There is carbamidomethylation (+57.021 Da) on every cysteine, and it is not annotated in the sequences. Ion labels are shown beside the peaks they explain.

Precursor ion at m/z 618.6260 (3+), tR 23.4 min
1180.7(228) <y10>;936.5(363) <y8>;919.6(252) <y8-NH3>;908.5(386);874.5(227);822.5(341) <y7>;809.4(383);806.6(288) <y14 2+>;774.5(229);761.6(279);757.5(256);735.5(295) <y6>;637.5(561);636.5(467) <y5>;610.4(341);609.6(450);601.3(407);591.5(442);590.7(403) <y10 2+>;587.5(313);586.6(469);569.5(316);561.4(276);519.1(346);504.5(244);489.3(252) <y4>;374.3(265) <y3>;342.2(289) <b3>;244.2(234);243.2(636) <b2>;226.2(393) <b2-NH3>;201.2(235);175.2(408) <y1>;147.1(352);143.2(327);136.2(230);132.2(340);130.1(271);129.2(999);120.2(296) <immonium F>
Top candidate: NQVAM[Oxidation]NPM[Oxidation]NSVFDAKR
Assignment confidence: confident
Mods: oxidation on M5 and oxidation on M8
Formula: C76H124N24O26S2
Share of listed intensity explained: 37%
Backbone bonds with an ion: 10 of 15
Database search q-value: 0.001
Protein: Heat shock protein 70 (A0A913Y9W6)
Species: Exaiptasia diaphana

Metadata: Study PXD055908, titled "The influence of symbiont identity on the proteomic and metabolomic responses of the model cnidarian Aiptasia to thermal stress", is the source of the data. Source organism: Exaiptasia diaphana. Cleaved with trypsin. The peptide ions were fragmented by HCD; the mass spectrometer was Orbitrap Fusion Lumos. Expect fragment mass errors of up to 0.5 m/z.